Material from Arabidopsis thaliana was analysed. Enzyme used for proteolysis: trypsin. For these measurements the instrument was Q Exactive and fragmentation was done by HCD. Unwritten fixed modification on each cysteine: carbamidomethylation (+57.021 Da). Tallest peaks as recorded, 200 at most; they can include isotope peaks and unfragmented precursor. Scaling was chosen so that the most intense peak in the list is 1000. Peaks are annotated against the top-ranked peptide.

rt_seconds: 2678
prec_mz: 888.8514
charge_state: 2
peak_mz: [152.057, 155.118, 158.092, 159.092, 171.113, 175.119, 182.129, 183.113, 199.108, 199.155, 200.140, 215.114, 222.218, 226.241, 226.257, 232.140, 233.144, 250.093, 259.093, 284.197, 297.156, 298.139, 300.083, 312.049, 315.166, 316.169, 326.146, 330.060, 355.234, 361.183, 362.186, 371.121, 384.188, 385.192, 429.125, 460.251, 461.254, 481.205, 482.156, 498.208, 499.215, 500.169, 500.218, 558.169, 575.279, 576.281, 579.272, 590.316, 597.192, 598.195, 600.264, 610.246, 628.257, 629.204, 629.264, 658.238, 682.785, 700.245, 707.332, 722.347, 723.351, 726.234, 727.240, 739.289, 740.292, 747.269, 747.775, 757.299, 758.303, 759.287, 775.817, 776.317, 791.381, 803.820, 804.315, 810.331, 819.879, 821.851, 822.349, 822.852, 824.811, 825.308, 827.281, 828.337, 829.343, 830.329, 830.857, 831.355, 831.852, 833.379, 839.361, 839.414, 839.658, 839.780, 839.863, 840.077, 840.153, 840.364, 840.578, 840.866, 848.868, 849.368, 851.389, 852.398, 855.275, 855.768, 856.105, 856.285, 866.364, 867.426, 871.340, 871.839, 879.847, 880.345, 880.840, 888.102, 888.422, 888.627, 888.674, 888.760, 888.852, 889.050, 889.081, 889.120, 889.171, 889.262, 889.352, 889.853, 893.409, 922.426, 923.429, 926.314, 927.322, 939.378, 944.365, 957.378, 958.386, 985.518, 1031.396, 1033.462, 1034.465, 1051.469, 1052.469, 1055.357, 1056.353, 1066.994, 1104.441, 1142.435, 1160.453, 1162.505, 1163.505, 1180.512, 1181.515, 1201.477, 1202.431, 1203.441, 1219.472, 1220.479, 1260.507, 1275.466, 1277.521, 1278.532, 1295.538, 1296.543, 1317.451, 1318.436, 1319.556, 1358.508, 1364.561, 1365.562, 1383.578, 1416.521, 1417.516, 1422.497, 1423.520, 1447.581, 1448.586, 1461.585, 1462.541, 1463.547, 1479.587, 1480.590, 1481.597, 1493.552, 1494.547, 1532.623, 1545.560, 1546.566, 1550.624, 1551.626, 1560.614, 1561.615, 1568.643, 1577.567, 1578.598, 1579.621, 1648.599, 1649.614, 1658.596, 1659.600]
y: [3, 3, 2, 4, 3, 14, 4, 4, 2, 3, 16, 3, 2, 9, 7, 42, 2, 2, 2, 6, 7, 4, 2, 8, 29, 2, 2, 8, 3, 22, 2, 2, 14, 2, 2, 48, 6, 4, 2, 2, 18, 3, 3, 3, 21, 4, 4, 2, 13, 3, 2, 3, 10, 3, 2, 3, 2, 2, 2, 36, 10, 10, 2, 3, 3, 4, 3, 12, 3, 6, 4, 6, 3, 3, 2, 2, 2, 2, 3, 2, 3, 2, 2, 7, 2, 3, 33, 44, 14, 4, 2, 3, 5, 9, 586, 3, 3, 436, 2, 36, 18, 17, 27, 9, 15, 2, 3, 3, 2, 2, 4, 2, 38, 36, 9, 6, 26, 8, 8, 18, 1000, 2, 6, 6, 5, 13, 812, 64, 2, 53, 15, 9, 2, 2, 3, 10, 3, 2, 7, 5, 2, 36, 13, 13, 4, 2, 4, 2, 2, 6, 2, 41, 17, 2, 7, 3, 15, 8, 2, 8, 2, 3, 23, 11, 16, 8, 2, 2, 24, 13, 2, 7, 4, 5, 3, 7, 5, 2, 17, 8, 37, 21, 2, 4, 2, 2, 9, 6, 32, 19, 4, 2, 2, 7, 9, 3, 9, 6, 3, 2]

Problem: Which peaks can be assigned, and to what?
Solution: {"175.119": "y1", "232.140": "y2", "361.183": "y3", "460.251": "y4", "575.279": "y5", "722.347": "y6", "851.389": "y7", "922.426": "y8", "1051.469": "y9", "1180.512": "y10", "1295.538": "y11", "1462.541": "y12", "1577.567": "y13", "1648.599": "y14", "824.811": "y14^2", "200.140": "b2", "315.166": "b3", "597.192": "b5", "726.234": "b6", "855.275": "b7", "926.314": "b8", "1055.357": "b9", "1202.431": "b10", "1317.451": "b11", "1416.521": "b12", "1545.560": "b13", "158.092": "y1-NH3", "215.114": "y2-NH3", "833.379": "y7-H2O", "1033.462": "y9-H2O", "1162.505": "y10-H2O", "1277.521": "y11-H2O", "1364.561": "y12-H3PO4", "682.785": "y12-H3PO4^2", "1479.587": "y13-H3PO4", "1550.624": "y14-H3PO4", "775.817": "y14-H3PO4^2", "182.129": "b2-H2O", "183.113": "b2-NH3", "297.156": "b3-H2O", "298.139": "b3-NH3", "384.188": "b4-H3PO4", "499.215": "b5-H3PO4", "628.257": "b6-H3PO4", "757.299": "b7-H3PO4", "828.337": "b8-H3PO4", "957.378": "b9-H3PO4", "1104.441": "b10-H3PO4", "1219.472": "b11-H3PO4", "610.246": "b11-H3PO4^2", "700.245": "b12-NH3^2", "1447.581": "b13-H3PO4", "827.281": "a7", "839.863": "prec-H3PO4^2", "879.847": "prec-H2O^2", "888.852": "prec^2", "259.093": "int. EE", "233.144": "y2+i", "316.169": "b3+i", "362.186": "y3+i", "385.192": "b4-H3PO4+i", "461.254": "y4+i", "500.218": "b5-H3PO4+i", "576.281": "y5+i", "598.195": "b5+i", "629.264": "b6-H3PO4+i", "723.351": "y6+i", "727.240": "b6+i", "758.303": "b7-H3PO4+i", "776.317": "y14-H3PO4^2+i", "825.308": "y14^2+i", "829.343": "b8-H3PO4+i", "840.364": "prec-H3PO4^2+i", "840.866": "prec-H3PO4^2+2i", "852.398": "y7+i", "856.285": "b7+i", "880.345": "prec-H2O^2+i", "880.840": "prec-H2O^2+2i", "923.429": "y8+i", "927.322": "b8+i", "958.386": "b9-H3PO4+i", "1034.465": "y9-H2O+i", "1052.469": "y9+i", "1056.353": "b9+i", "1163.505": "y10-H2O+i", "1181.515": "y10+i", "1203.441": "b10+i", "1220.479": "b11-H3PO4+i", "1296.543": "y11+i", "1365.562": "y12-H3PO4+i", "1417.516": "b12+i", "1448.586": "b13-H3PO4+i", "1463.547": "y12+i", "1480.590": "y13-H3PO4+i", "1481.597": "y13-H3PO4+2i", "1546.566": "b13+i", "1551.626": "y14-H3PO4+i", "1649.614": "y14+i"}

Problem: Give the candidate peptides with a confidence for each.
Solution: KADS(+79.97)DEEAEFDVEGR (0.99)

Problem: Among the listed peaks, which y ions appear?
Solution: y1, y2, y3, y4, y5, y6, y7, y8, y9, y10, y11, y12, y13 and y14.

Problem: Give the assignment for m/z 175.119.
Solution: Peak at m/z 175.119, assigned y1: the last residue (R), charge 1+.

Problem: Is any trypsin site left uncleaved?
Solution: Missed cleavage count: 1; located after K1.

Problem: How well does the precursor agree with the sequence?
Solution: The error is -0.3 ppm, given a calculated m/z of 888.8516.